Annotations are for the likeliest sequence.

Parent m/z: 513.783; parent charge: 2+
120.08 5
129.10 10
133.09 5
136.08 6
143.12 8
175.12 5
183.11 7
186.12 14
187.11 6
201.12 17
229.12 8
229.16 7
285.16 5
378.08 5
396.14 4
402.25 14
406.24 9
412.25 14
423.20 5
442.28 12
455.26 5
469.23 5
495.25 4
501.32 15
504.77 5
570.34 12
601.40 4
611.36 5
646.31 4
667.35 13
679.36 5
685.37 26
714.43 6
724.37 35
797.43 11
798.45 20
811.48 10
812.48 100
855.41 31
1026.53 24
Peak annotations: y1 = 175.12, a2 = 201.12, b2 = 229.12, y4 = 442.28, y5 = 570.34, y6-18 = 667.35, y6 = 685.37, y7 = 798.45
Putative IDs:
* EVIDQGPIR, 99%
Molecular formula: C44H75N13O15
Cleavages seen: 5 of 8
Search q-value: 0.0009
Taxon: Homo sapiens
Neutral mass: 1025.551 Da
Probably mixed in: NVPGGVVAVGR [z=2] - y4 = 402.25, y5 = 501.32, y8 = 714.43, y9 = 811.48

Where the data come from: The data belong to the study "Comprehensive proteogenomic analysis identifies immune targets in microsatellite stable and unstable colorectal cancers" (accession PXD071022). The analysed material came from Homo sapiens. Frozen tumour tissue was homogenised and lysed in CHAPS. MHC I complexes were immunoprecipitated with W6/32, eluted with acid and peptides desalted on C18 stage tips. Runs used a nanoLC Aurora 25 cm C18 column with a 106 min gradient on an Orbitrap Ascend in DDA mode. Protease treatment was omitted before the peptides were measured. For these measurements the instrument was Orbitrap Ascend.